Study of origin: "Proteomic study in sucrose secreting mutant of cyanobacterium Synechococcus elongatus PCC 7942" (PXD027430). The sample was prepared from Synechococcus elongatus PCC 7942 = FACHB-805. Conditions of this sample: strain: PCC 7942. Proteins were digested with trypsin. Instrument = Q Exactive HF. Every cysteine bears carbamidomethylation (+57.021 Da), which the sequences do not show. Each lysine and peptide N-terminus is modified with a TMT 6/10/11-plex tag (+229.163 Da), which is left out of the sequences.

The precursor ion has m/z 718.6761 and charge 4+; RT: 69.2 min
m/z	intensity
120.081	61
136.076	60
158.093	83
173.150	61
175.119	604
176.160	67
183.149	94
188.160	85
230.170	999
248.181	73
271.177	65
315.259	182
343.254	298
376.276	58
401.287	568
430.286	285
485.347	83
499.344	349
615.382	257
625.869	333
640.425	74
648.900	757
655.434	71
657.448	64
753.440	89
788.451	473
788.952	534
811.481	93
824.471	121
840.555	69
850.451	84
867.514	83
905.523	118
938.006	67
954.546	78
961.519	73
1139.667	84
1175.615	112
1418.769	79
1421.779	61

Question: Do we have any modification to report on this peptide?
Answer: No reportable modification.

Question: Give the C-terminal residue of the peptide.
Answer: R (arginine).

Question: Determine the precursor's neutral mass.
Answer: Applying (m/z − 1.00728) × 4 yields 2870.675 Da.

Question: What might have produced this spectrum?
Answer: LSPIKPSDPIDYKDVDLLR - secure, 99%

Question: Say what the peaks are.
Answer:
cleaved tag: 230.17
b8²⁺: 648.90
y1: 175.12
y3: 401.29
y11²⁺ isotope: 788.95
y11²⁺: 788.45
b5²⁺: 499.34
y8²⁺: 625.87
b1: 343.25
b2: 430.29
y5: 615.38
a1: 315.26
b16³⁺: 824.47
b11²⁺: 811.48
y1-NH3: 158.09
internal-PIKPSD: 867.51
b4: 640.43
internal-PIDYKD: 961.52
internal-SPIK: 655.43
y14²⁺: 938.01
y2-NH3: 271.18
Imm-Y: 136.08

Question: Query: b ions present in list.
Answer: b1, b2, b4, b5, b8, b11 and b16.

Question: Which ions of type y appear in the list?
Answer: y1, y3, y5, y8, y11 and y14.